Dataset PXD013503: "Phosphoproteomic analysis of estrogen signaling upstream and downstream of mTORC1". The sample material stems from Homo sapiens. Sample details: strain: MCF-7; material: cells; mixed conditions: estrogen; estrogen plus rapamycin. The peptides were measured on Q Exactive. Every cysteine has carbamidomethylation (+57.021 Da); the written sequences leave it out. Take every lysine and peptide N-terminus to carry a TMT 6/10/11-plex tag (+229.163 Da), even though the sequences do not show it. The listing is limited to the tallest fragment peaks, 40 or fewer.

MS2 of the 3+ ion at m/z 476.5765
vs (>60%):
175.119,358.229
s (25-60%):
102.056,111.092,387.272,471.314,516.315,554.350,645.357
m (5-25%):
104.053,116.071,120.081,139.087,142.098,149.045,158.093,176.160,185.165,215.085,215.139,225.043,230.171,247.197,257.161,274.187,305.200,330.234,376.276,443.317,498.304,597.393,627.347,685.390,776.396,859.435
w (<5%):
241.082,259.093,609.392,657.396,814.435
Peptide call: QIT(+79.97)MEELVR (0.99)
Modifications: phosphorylation on T3
Theoretical neutral mass: 1426.7094 Da
Precursor error: -1.2 ppm
Intensity explained: 77%
From protein: Plectin (PLEC, Q15149)
Residues the ladder does not order: none
Labelled peaks: 175.119 -> y1+, 274.187 -> y2+, 387.272 -> y3+, 516.315 -> y4+, 645.357 -> y5+, 776.396 -> y6+, 358.229 -> b1+, 471.314 -> b2+, 158.093 -> y1-NH3+, 257.161 -> y2-NH3+, 498.304 -> y4-H2O+, 627.347 -> y5-H2O+, 859.435 -> y7-H3PO4+, 554.350 -> b3-H3PO4+, 685.390 -> b4-H3PO4+, 814.435 -> b5-H3PO4+, 330.234 -> a1+, 443.317 -> a2+, 241.082 -> internal EE-H2O, 259.093 -> internal EE, 102.056 -> Imm-E, 104.053 -> Imm-M, 230.171 -> tag ion